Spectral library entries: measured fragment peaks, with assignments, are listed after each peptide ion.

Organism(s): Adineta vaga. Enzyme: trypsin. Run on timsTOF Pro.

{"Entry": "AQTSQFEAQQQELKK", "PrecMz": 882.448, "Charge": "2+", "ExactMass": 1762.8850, "mzs": [245.165, 270.108, 287.135, 308.124, 333.189, 344.158, 388.182, 389.291, 395.206, 425.199, 476.228, 488.247, 498.229, 499.225, 516.241, 517.324, 517.337, 522.281, 532.240, 565.229, 585.283, 619.296, 645.295, 645.392, 663.311, 681.355, 689.361, 716.358, 719.326, 730.872, 739.398, 739.875, 739.890, 745.376, 755.445, 756.426, 772.406, 773.461, 774.893, 774.914, 780.421, 781.900, 792.353, 809.786, 830.414, 841.960, 843.923, 862.373, 864.390, 864.446, 865.445, 873.920, 873.953, 874.493, 884.433, 884.473, 885.463, 897.444, 906.462, 972.551, 991.443, 1084.500, 1101.578, 1120.511], "intensities": [25, 14, 22, 13, 19, 14, 29, 14, 14, 15, 17, 14, 67, 14, 67, 14, 22, 19, 19, 18, 13, 13, 23, 29, 43, 13, 15, 13, 13, 17, 32, 13, 40, 15, 14, 23, 13, 14, 24, 24, 48, 19, 46, 16, 16, 15, 13, 17, 15, 16, 17, 25, 35, 17, 14, 44, 15, 13, 15, 100, 15, 14, 21, 23], "assignment": ["", "", "", "", "", "", "b4", "", "", "", "", "a5", "b5-H2O", "b5-NH3", "b5", "", "y4", "", "", "", "", "", "b6-H2O", "y5", "b6", "", "", "", "", "", "", "", "", "", "y6-H2O", "y6-NH3", "", "y6", "", "", "", "", "b7", "", "", "", "", "", "", "", "", "", "parent-NH3++", "", "", "y7-NH3", "", "", "", "y8", "b9", "", "y9", ""]}
Chance of being right: 98%

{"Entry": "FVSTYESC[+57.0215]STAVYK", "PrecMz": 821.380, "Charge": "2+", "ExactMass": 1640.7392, "mzs": [219.149, 247.145, 310.177, 316.166, 334.139, 334.175, 380.148, 399.205, 409.242, 417.215, 435.225, 453.201, 463.182, 471.221, 480.280, 481.197, 526.213, 550.212, 562.262, 570.292, 575.232, 580.273, 581.331, 595.269, 598.288, 604.274, 611.292, 621.324, 622.322, 628.261, 628.337, 639.291, 640.295, 645.792, 655.298, 668.364, 680.298, 689.299, 690.305, 698.316, 698.815, 709.319, 727.329, 748.843, 753.367, 765.870, 766.372, 803.370, 803.873, 812.375, 813.404, 814.378, 828.393, 830.378, 898.358, 915.424, 969.360, 1005.529, 1044.469, 1067.444, 1118.610, 1207.533, 1308.582, 1395.608], "intensities": [28, 24, 42, 11, 13, 18, 6, 13, 17, 29, 19, 8, 7, 8, 13, 18, 7, 6, 12, 28, 6, 19, 16, 7, 13, 15, 8, 6, 7, 9, 11, 6, 13, 7, 13, 28, 16, 10, 16, 24, 24, 8, 18, 8, 6, 7, 8, 18, 22, 10, 9, 21, 31, 10, 6, 100, 7, 10, 98, 11, 8, 46, 19, 51], "assignment": ["a2", "b2", "y2", "b3-H2O", "", "b3", "int YES", "", "y3", "b4-H2O", "b4", "", "", "", "y4", "int STYE", "", "", "", "a5", "", "b5-H2O", "y5", "y10-H2O++", "b5", "y10++", "", "", "", "", "", "", "", "y11-H2O++", "", "y6", "", "y12-H2O++", "", "y12++", "y12++ isotope", "b6-H2O", "b6", "", "", "", "", "", "", "parent-H2O++", "", "", "y7", "", "", "y8", "", "", "y9", "", "", "y10", "y11", "y12"]}
Chance of being right: 99%

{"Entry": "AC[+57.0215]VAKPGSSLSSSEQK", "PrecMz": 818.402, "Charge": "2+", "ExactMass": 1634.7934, "mzs": [215.049, 232.073, 232.114, 240.134, 248.158, 258.143, 268.140, 275.174, 299.206, 314.117, 331.145, 333.137, 339.151, 390.172, 402.179, 405.181, 406.217, 516.267, 519.199, 529.271, 530.278, 532.698, 535.757, 617.828, 618.826, 627.327, 630.336, 643.287, 649.286, 653.337, 659.329, 665.304, 666.322, 672.310, 674.810, 685.321, 702.866, 726.426, 746.724, 764.400, 772.904, 785.894, 799.141, 809.370, 809.402, 809.908, 814.358, 849.397, 858.418, 960.450, 971.483, 972.493, 973.518, 1009.482, 1033.542, 1045.504, 1088.518, 1090.524, 1106.461, 1106.532, 1205.606, 1234.622, 1306.658, 1361.622], "intensities": [5, 5, 6, 4, 6, 8, 6, 14, 4, 10, 69, 10, 9, 5, 38, 5, 8, 7, 5, 6, 23, 9, 6, 7, 8, 5, 4, 4, 5, 16, 6, 5, 8, 7, 6, 13, 10, 5, 7, 7, 8, 4, 8, 9, 8, 17, 5, 6, 7, 5, 5, 7, 5, 15, 5, 5, 8, 5, 4, 100, 7, 9, 7, 8], "assignment": ["", "b2", "", "", "", "y2-NH3", "", "y2", "int VAK", "", "b3", "", "", "", "b4", "", "", "", "", "", "b5", "", "", "y12++", "", "b6", "", "", "", "y13++", "", "y6", "", "b14-H2O++", "", "", "y14++", "", "", "", "", "", "", "", "parent-H2O++", "", "", "", "b9", "", "b10", "", "", "y10", "", "", "y11-H2O", "", "", "y11", "", "y12", "", "b14"]}
Chance of being right: 99%

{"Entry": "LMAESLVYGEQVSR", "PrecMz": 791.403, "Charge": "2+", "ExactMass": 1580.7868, "mzs": [217.137, 219.115, 245.133, 262.150, 289.123, 292.129, 316.170, 361.221, 387.209, 400.244, 401.150, 427.202, 427.233, 445.213, 489.280, 498.275, 514.235, 515.235, 519.295, 520.299, 532.244, 556.287, 574.287, 599.326, 613.360, 617.331, 618.316, 627.321, 631.311, 632.325, 645.328, 646.355, 660.833, 675.342, 681.328, 681.360, 685.365, 716.399, 726.385, 744.395, 781.880, 782.385, 782.877, 789.419, 793.417, 793.756, 793.780, 794.372, 806.428, 838.405, 839.366, 876.438, 877.442, 918.469, 937.472, 1026.466, 1040.535, 1047.524, 1050.553, 1137.591, 1176.566, 1243.639, 1266.628, 1337.673], "intensities": [10, 6, 5, 5, 6, 6, 7, 6, 5, 5, 5, 6, 8, 17, 11, 9, 7, 8, 5, 5, 12, 5, 7, 6, 5, 14, 6, 7, 13, 5, 19, 12, 5, 99, 5, 6, 5, 12, 9, 21, 9, 20, 18, 7, 5, 6, 5, 10, 5, 100, 7, 6, 7, 17, 90, 8, 5, 8, 16, 43, 5, 7, 10, 18], "assignment": ["a2", "", "b2", "y2", "", "", "b3", "y3", "", "", "", "b4-H2O", "", "b4", "y4", "", "b5-H2O", "", "", "", "b5", "", "", "", "", "a6", "y5", "b6-H2O", "", "", "b6", "", "y12-NH3++", "y6", "", "", "", "a7", "b7-H2O", "b7", "", "parent-H2O++", "parent-NH3++", "", "", "", "", "", "", "y7", "", "", "", "", "y8", "", "", "", "y9", "y10", "", "", "y11", "y12"]}
Chance of being right: 99%

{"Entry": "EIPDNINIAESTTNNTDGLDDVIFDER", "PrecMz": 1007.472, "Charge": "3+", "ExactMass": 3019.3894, "mzs": [327.128, 366.141, 419.188, 447.261, 554.260, 566.258, 569.251, 569.774, 664.328, 667.340, 679.341, 682.341, 691.339, 697.829, 778.412, 792.412, 796.384, 811.874, 816.411, 862.898, 864.910, 867.420, 891.459, 892.441, 893.441, 902.434, 903.425, 904.408, 905.467, 909.466, 912.920, 913.417, 915.081, 920.760, 921.091, 934.377, 947.813, 956.430, 956.937, 980.504, 996.454, 1002.458, 1012.443, 1014.858, 1016.831, 1020.950, 1047.960, 1050.456, 1056.475, 1094.534, 1109.548, 1113.012, 1170.526, 1171.537, 1174.128, 1178.574, 1179.575, 1247.157, 1247.657, 1293.587, 1298.650, 1299.646, 1381.131, 1390.135], "intensities": [8, 21, 28, 8, 9, 91, 14, 13, 16, 37, 100, 38, 15, 10, 18, 14, 15, 17, 22, 9, 8, 22, 8, 17, 42, 20, 8, 13, 16, 72, 11, 13, 13, 13, 28, 17, 8, 17, 36, 22, 13, 10, 13, 15, 9, 9, 18, 9, 32, 8, 16, 15, 11, 16, 38, 15, 16, 12, 23, 16, 11, 30, 9, 17], "assignment": ["int PDN", "", "y3", "", "int PDNIN", "y4", "b5", "", "b6-H2O", "int PDNINI", "y5", "b6", "", "y12++", "y6", "", "b7", "y14++", "", "", "", "", "b8-H2O", "b8-NH3", "y7", "", "", "y16-NH3++", "", "b8", "y16++", "y16++ isotope", "", "", "", "", "", "y17++", "y17++ isotope", "b9", "", "", "y18-NH3++", "", "", "y18++", "y19-NH3++", "", "y19++", "", "b10", "y20++", "", "", "", "y10", "y10 isotope", "", "", "y11", "", "", "y25-NH3++", ""]}
Chance of being right: 99%